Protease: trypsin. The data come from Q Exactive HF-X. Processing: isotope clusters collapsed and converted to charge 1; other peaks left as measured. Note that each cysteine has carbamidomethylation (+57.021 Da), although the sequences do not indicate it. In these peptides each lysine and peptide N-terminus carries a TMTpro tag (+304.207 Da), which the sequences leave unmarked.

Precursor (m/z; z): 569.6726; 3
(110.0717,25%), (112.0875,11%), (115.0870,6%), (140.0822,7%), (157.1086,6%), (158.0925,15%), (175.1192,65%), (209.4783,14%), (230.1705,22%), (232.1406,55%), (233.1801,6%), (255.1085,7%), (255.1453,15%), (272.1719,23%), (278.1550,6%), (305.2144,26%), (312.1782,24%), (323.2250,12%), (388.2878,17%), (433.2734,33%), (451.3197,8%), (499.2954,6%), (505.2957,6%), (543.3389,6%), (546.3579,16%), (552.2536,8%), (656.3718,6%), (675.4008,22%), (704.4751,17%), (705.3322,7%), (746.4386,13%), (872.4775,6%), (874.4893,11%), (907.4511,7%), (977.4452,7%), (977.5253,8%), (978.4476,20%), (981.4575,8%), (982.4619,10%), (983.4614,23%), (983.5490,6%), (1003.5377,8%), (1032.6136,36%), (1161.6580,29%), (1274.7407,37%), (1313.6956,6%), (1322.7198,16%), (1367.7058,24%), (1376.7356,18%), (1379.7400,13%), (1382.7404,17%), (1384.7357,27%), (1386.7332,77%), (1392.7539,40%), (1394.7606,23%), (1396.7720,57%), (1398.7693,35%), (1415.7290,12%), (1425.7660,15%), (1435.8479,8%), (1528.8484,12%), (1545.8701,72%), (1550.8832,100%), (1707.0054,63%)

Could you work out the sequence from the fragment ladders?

Precursor record: m/z 569.6726 | charge 3+ | neutral mass 1705.996 Da.

The y series goes from the C-terminus, and its starting value is water plus a proton (19.018):
y1 175.1192: +156.1014 = R
y2 272.1719: +97.0527 = P
y3 704.4751: +432.3032 = K(+304.21)
y(n) 1032.6136: +328.1385 = a gap of unknown composition
y(n) 1161.6580: +129.0444 = E
y(n) 1274.7407: +113.0827 = L/I
Step from the last y ion to MH+: 432.26 = Q with the terminal +304.21

b ladder from the N-terminus, baseline proton = 1.007:
b1 433.2734: +432.2661 = Q with the terminal +304.21
b2 546.3579: +113.0845 = L/I
b3 675.4008: +129.0429 = E
b4 746.4386: +71.0378 = A
b5 874.4893: +128.0507 = Q
b6 1003.5377: +129.0484 = E
b7 1435.8479: +432.3102 = K(+304.21)
Remainder from the last b ion to MH+ minus water: 253.14 = maybe P + R; order not shown

Answer: the peptide is QIEAQEKPR, with calculated mass 1705.997 Da. The masses do not tell L from I, so that choice is not read from the ladders.

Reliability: firm
Interpreted peaks: 175.1192 = y1; 272.1719 = y2; 704.4751 = y3; 1032.6136 = y6; 1161.6580 = y7; 1274.7407 = y8; 433.2734 = b1; 546.3579 = b2; 675.4008 = b3; 746.4386 = b4; 874.4893 = b5; 1003.5377 = b6; 1435.8479 = b7; 157.1086 = y1-H2O; 158.0925 = y1-NH3; 255.1453 = y2-NH3; 1707.0054 = p; 112.0875 = immonium R-NH3; 305.2144 = whole tag